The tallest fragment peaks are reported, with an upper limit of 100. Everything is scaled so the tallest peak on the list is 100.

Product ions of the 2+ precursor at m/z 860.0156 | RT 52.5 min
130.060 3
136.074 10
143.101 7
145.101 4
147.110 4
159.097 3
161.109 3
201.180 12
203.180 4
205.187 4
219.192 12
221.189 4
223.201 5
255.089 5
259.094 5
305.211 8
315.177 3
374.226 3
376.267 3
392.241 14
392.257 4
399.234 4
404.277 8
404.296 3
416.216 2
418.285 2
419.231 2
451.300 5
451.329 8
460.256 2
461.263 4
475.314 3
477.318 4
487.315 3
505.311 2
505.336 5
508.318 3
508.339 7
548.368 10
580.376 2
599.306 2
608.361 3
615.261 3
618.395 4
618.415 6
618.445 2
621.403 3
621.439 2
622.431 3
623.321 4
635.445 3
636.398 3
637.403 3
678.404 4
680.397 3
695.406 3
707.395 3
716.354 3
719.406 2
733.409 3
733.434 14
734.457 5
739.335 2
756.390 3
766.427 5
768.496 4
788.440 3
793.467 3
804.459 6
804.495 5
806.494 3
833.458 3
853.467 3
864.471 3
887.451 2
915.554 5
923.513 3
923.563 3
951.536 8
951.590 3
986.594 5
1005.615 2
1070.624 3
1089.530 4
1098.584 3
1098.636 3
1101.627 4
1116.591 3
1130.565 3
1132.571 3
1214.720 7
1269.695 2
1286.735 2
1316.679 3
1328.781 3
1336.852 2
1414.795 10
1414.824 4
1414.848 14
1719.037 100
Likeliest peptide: [+304.2054]-SILDAFFLGK[+304.2054] (0.99)
PTMs: an iTRAQ 8-plex tag on the N-terminus and an iTRAQ 8-plex tag on K10
Molecular formula: C68[13C]14H131N17[15N]2O20
Precursor error: -3.6 ppm
Backbone bonds with an ion: 7 of 9
Precursor neutral mass: 1718.017 Da
Stretches of unproven order: F7-L8, G9-K10
Interpreted peaks: 1719.037 [precursor], 733.434 [b4], 392.241 [b1], 305.211 [whole tag], 951.536 [b6], 1214.720 [y8], 508.339 [y2], 618.415 [b3], 505.336 [b2], 986.594 [y6], 915.554 [y5], 1101.627 [y7], 768.496 [y4], 487.315 [b2-H2O]

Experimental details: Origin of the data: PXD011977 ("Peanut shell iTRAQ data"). Source organism: Arachis hypogaea. The sample: run type: fraction series; material: shell; extract: high-pH reversed-phase peptide fraction; itraq channels: mixed treatment conditions. Proteins were subjected to digestion with trypsin. These spectra were measured on TripleTOF 5600.